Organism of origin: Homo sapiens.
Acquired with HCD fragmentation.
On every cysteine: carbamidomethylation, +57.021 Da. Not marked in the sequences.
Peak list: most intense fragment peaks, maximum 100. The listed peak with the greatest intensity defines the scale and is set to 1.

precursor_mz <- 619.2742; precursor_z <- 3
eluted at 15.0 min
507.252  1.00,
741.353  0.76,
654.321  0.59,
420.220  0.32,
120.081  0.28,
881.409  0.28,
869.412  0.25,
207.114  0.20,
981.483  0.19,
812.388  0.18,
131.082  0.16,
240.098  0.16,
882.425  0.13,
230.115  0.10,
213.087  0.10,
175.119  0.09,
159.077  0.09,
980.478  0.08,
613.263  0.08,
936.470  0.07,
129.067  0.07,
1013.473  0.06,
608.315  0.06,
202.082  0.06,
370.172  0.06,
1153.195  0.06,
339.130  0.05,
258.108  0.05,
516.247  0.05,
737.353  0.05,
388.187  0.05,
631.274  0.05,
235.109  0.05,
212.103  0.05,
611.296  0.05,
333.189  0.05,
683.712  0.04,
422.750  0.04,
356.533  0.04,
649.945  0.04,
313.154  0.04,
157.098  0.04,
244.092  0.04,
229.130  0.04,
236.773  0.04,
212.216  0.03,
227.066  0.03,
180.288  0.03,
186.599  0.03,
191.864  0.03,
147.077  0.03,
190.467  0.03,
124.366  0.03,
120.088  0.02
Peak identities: 175.119 [y1 +R], 333.189 [y3 +SA], 420.220 [y4 +S], 507.252 [y5 +S], 654.321 [y6 +F], 741.353 [y7 +S], 812.388 [y8 +A], 869.412 [y9 +G], 1013.473 [y11 +GS], 159.077 [b2 +SA], 388.187 [b4 +TQ], 516.247 [b5 +Q], 631.274 [b6 +D], 229.130 [y2-NH3], 370.172 [b4-H2O], 131.082 [a2], 129.067 [int. GA], 202.082 [int. GSG], 207.114 [int. SF-CO], 212.103 [int. TQ-H2O], 213.087 [int. DP], 230.115 [int. TQ], 235.109 [int. SF], 244.092 [int. QD], 120.081 [imm(F)]
Sequence: SATQQDPDGSGASFSSSAR (prob. 0.99)
PTMs: none; Calculated mass: 1854.7980 Da; Bonds covered: 13 of 18; From protein: Zinc finger protein 408 (ZNF408, Q9H9D4); Organism: Homo sapiens; Precursor neutral mass: 1854.801 Da; Residues the ladder does not order: S1-A2, T3-Q4, P7-D8, G9-S10, S17-A18